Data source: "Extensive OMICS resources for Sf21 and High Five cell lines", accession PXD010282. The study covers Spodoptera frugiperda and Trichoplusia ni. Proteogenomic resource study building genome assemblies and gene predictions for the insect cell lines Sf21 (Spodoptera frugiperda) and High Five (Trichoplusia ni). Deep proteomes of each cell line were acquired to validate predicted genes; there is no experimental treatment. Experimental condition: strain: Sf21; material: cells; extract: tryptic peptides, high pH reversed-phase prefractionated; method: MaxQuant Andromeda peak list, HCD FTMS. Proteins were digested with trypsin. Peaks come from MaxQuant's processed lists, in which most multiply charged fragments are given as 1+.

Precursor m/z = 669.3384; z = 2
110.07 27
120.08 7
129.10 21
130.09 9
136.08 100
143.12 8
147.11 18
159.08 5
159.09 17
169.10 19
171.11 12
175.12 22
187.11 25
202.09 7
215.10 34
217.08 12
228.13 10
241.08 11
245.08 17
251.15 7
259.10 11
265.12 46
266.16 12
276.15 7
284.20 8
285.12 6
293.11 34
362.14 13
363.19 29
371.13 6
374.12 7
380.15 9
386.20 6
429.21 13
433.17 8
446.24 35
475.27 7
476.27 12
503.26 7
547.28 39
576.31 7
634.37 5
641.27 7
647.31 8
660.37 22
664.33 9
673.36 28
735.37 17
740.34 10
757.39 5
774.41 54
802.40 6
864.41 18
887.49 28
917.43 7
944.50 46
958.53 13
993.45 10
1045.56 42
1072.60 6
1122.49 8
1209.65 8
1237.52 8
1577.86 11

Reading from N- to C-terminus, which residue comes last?
Arginine (R)

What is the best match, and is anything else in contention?
YESALNITPSSR (prob. 99%)

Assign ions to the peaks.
[(136.08, "immonium Y"), (159.08, "int(SA)"), (175.12, "y1"), (217.08, "int(ES)"), (228.13, "int(LN)"), (265.12, "a2"), (293.11, "b2"), (362.14, "b3-18"), (380.15, "b3"), (386.20, "int(SALN)"), (429.21, "y4-17"), (433.17, "b4-18"), (446.24, "y4"), (547.28, "y5"), (660.37, "y6"), (757.39, "y7-17"), (774.41, "y7"), (887.49, "y8"), (958.53, "y9"), (1045.56, "y10")]

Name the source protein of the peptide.
Protein unc-45 homolog B (LOC118274680, A0A2H1V0Z9, Spodoptera frugiperda), residues 343 to 354.

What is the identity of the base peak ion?
Peak at m/z 136.08, assigned immonium Y: the immonium ion of tyrosine.

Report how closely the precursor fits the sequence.
By calculation the m/z is 669.3384, which means an error of 0.0 ppm.

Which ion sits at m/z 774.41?
m/z: 774.41 | Ion: y7 | Description: the last 7 residues (NITPSSR), charge 1+